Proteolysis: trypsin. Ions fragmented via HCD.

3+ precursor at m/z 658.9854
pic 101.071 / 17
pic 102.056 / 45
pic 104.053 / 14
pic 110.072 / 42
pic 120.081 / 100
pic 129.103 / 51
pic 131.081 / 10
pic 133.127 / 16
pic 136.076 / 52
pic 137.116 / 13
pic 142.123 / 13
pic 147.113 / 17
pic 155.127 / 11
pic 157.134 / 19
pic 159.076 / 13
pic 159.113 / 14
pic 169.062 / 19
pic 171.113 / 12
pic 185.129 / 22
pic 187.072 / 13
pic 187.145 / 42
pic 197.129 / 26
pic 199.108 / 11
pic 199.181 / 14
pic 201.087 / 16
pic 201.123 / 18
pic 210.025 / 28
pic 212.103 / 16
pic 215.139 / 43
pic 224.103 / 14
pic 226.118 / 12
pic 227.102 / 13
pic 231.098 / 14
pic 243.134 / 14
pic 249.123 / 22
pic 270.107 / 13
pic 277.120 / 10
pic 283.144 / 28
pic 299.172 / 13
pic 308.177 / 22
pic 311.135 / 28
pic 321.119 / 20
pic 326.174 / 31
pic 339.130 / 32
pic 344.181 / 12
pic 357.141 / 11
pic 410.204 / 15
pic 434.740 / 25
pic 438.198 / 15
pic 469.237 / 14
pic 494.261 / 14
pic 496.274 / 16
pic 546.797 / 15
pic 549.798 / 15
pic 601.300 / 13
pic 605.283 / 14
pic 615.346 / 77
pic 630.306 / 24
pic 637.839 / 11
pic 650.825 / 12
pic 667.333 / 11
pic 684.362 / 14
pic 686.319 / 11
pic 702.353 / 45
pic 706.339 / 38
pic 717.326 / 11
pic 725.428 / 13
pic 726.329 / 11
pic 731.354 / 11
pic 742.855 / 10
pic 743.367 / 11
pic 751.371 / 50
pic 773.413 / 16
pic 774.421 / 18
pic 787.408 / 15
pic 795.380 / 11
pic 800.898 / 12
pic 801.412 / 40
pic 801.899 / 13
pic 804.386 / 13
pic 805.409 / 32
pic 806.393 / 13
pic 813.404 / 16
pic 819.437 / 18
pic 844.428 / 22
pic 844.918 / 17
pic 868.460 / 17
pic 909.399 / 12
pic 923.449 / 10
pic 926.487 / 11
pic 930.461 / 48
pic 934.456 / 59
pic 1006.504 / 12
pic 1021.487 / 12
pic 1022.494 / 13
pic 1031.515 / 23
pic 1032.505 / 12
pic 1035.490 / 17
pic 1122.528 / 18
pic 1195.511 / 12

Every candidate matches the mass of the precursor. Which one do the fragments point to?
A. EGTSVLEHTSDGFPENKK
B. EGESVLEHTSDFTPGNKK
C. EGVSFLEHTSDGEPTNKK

A. Matching b and y ions: 13 for A, 3 for B and 5 for C.

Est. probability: 0.99
Labelled peaks: 102.056 a1, 110.072 Imm-H, 120.081 Imm-F, 129.103 y1-H2O, 147.113 y1, 159.076 a2, 169.062 b2-H2O, 187.072 b2, 270.107 b3-H2O, 299.172 y5-H2O^2+, 308.177 y5^2+, 357.141 b4-H2O, 469.237 PENK internal, 615.346 y5, 630.306 y11^2+, 686.319 y12-NH3^2+, 742.855 y13-NH3^2+, 751.371 y13^2+, 800.898 y14^2+, 801.412 y7-H2O, 819.437 y7, 844.428 y15^2+, 923.449 y17^2+, 934.456 y8, 1021.487 y9, 1022.494 y9 13C, 1122.528 y10, 1195.511 b12-H2O